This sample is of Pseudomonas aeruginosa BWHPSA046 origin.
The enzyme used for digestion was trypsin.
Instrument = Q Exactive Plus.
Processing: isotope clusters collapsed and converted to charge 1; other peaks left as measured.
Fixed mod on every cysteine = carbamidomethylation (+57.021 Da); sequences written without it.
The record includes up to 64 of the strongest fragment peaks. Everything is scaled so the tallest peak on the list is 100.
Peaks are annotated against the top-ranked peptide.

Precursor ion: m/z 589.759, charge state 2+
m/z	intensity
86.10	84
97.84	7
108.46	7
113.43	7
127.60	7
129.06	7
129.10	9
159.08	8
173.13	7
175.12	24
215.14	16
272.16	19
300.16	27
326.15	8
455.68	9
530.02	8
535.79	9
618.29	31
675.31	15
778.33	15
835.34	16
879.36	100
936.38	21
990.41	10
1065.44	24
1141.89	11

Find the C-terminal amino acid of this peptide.
It is arginine (R).

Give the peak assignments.
y1 at 175.12 | y6 at 778.33 | y9 at 1065.44 | b2 at 215.14 | b3 at 272.16 | immonium L/I at 86.10

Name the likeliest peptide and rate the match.
ITGEDDVNCR (0.99)

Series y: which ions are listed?
y1, y6 and y9.

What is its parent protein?
Nucleotidyl transferase AbiEii/AbiGii toxin family protein (A0A3G1HJM8), residues 80 to 89.